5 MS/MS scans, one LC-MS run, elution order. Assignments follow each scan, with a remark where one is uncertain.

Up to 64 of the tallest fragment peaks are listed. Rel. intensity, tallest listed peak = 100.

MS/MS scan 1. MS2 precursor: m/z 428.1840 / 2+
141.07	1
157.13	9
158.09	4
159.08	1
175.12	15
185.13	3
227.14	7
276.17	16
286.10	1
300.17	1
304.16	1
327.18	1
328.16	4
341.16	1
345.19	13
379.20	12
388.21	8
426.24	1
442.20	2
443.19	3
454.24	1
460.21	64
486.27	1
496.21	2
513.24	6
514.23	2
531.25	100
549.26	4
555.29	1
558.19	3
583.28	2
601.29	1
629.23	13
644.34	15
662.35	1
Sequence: (ac)-ALADS(ph)TR, probability 0.95
Share of listed intensity explained: 81%
Order not shown by the fragments: A1-L2, D4-S5
Assigned peaks:
175.12 → y1
276.17 → y2
558.19 → y4
629.23 → y5
227.14 → b2
158.09 → y1-NH3
345.19 → y3-H3PO4
460.21 → y4-H3PO4
531.25 → y5-H3PO4
644.34 → y6-H3PO4
157.13 → int. LA-CO
185.13 → int. LA

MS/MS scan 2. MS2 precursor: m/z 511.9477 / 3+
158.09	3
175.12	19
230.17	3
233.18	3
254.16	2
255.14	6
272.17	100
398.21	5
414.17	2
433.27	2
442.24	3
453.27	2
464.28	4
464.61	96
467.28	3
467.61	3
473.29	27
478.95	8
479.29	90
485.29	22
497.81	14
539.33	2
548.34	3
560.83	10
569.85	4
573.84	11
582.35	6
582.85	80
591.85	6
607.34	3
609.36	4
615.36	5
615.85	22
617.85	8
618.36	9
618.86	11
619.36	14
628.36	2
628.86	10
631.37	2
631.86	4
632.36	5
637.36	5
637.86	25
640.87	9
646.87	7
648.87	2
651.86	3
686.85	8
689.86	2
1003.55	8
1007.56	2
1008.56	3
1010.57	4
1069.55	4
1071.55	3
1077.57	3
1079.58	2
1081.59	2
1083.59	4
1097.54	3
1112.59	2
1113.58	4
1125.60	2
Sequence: (tmtpro)-QK(tmtpro)ETS(ph)PR, probability 0.80
Assigned peaks:
175.12 → y1
272.17 → y2
433.27 → b1
497.81 → b3^2
548.34 → b4^2
158.09 → y1-NH3
254.16 → y2-H2O
255.14 → y2-NH3
442.24 → y4-H3PO4
539.33 → b4-H2O^2
582.85 → b5-H3PO4^2
631.37 → b6-H3PO4^2
479.29 → prec-H3PO4^3

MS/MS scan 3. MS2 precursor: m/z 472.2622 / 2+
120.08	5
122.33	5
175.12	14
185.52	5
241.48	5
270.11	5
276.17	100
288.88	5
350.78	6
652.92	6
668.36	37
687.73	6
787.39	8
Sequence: no confident match

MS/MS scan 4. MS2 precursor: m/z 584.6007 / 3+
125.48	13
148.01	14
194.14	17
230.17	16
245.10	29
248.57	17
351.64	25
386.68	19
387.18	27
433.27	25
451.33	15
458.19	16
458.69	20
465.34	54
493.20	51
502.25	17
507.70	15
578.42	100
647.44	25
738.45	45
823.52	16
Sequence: no confident match

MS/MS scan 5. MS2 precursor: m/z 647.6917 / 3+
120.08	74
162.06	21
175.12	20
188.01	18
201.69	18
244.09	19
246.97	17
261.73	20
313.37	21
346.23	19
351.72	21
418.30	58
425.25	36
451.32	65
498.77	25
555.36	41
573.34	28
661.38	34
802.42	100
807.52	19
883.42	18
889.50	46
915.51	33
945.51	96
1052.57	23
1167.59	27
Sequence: (tmtpro)-IENIDHLGFFIYR, probability 0.95
Share of listed intensity explained: 47%
Order not shown by the fragments: E2-N3, G8-Y12
Assigned peaks:
175.12 → y1
802.42 → y6
915.51 → y7
1052.57 → y8
1167.59 → y9
418.30 → b1
661.38 → b3
889.50 → b5
244.09 → int. EN
120.08 → F immonium

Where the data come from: Taxonomy: Homo sapiens. Sample details: run type: fraction series; extract: Fe-NTA phosphopeptide enrichment; fraction: 1. Proteins were subjected to digestion with trypsin. Data were collected with HCD fragmentation on Orbitrap Ascend.